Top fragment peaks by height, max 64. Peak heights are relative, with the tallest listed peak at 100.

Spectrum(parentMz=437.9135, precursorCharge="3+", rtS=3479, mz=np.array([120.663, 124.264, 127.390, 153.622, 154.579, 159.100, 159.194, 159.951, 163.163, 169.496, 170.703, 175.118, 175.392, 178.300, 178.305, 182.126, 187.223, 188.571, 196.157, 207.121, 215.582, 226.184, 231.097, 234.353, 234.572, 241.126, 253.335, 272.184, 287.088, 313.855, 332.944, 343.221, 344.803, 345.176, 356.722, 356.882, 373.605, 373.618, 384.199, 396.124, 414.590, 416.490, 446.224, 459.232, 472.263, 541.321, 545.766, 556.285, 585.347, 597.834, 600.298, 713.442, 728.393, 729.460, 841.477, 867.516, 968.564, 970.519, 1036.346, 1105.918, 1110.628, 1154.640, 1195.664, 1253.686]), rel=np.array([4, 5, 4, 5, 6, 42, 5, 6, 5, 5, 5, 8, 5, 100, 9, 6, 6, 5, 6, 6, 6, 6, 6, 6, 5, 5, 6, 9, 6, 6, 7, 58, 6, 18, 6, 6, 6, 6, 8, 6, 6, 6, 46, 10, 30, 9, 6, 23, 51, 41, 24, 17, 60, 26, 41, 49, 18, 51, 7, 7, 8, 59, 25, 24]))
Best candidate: TEPTGPKLEALR
Probability: 99%
Calculated mass: 1310.7194 Da | Bonds covered: 9 of 11 | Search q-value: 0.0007 | From protein: Nuclear mitotic apparatus protein 1 (NUMA1, Q14980) | Position in protein: 1115-1126 | Order taken from the database: E2-P3, G5-P6
Peaks accounted for:
159.100: z1
175.118: y1
272.184: z2
343.221: z3
345.176: c3
446.224: c4
472.263: z4
585.347: z5
597.834: z11++
600.298: c6
713.442: z6
728.393: c7
729.460: y6
841.477: c8
867.516: z8
968.564: z9
970.519: c9
1154.640: c11
1195.664: z11+H

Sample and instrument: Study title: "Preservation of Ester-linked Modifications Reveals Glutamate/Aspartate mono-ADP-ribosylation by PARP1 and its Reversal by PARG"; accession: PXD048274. Species of origin: Homo sapiens. The sample: strain: U2OS; material: cells; genotype: HPF1 knockout; treatment: hydrogen peroxide; dose: 2 mM; time: 10 min; extract: whole cell lysate, mono-ADP-ribose peptide enrichment. The proteins underwent trypsin digestion. Spectra were recorded on Orbitrap Fusion Lumos using ETD fragmentation.